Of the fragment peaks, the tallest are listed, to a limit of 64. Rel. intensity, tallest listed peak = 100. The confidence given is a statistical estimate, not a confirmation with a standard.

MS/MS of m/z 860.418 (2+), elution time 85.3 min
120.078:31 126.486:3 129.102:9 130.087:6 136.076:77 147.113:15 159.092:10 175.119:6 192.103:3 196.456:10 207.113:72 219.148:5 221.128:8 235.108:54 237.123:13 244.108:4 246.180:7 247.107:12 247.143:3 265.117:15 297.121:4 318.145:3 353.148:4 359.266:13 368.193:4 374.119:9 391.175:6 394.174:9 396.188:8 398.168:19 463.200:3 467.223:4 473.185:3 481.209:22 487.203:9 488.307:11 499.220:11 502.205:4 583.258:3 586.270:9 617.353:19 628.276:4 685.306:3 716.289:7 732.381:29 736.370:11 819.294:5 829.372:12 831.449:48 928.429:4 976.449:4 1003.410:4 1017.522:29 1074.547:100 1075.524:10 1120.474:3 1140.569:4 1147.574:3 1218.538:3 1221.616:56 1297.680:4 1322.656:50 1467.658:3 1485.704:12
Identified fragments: 147.113 is y1 | 246.180 is y2 | 359.266 is y3 | 488.307 is y4 | 617.353 is y5 | 732.381 is y6 | 831.449 is y7 | 1017.522 is y8 | 1074.547 is y9 | 1221.616 is y10 | 1322.656 is y11 | 1485.704 is y12 | 235.108 is b2 | 398.168 is b3 | 499.220 is b4 | 129.102 is y1-18 | 130.087 is y1-17 | 481.209 is b4-18 | 628.276 is b5-18 | 685.306 is b6-18 | 207.113 is a2 | 237.123 is internal-YT-28 | 244.108 is internal-GW | 247.107 is internal-YT-18 | 265.117 is internal-YT | 374.119 is internal-DEE | 391.175 is internal-FGW | 473.185 is internal-VDEE | 487.203 is internal-DEEL | 136.076 is Imm-Y | 159.092 is Imm-W
Peptide: SFYTFGWVDEELVK - 99%
Molecular formula: C83H114N16O24
Calculated mass: 1718.8192 Da
Matched intensity: 79%
Backbone bonds with an ion: 12 of 13
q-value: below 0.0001
Protein: Peptidase A1 domain-containing protein (SMACR_07843, A0A8S8ZLD4)
Residues whose order the peaks leave open: S1-F2

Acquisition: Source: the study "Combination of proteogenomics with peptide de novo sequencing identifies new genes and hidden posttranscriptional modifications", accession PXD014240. Sample origin: Sordaria macrospora. Recorded for this sample: strain: R19027 (wild type); genotype: wild type; genome: PRJNA391581; material: mycelium; time: 7 days; medium: BMM liquid medium; method: trypsin digestion, pH 8. For digestion, trypsin was used.